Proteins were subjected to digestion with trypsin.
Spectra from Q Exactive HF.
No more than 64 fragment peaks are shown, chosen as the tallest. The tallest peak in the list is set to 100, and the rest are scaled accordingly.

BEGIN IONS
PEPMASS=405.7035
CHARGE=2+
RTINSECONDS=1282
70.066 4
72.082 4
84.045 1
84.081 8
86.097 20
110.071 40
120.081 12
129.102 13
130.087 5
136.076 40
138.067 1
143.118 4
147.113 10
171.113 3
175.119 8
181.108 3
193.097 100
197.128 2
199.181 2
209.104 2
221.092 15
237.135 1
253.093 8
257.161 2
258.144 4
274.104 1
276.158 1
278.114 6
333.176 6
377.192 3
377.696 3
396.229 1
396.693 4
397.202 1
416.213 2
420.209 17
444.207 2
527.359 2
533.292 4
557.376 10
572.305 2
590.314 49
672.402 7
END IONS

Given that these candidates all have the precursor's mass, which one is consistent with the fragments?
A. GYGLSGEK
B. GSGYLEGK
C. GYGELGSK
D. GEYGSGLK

A

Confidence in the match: 99%
Fragment matches: 84.045 immonium E-H2O | 84.081 immonium K-NH3 | 86.097 immonium L/I | 129.102 y(1)-H2O | 130.087 y(1)-NH3 | 136.076 immonium Y | 143.118 int(GL-CO) | 147.113 y(1) | 171.113 int(GL) | 193.097 a(2) | 221.092 b(2) | 258.144 y(2)-H2O | 274.104 int(SGE) | 276.158 y(2) | 278.114 b(3) | 333.176 y(3) | 377.192 y(7)^2 | 420.209 y(4) | 533.292 y(5) | 572.305 y(6)-H2O | 590.314 y(6)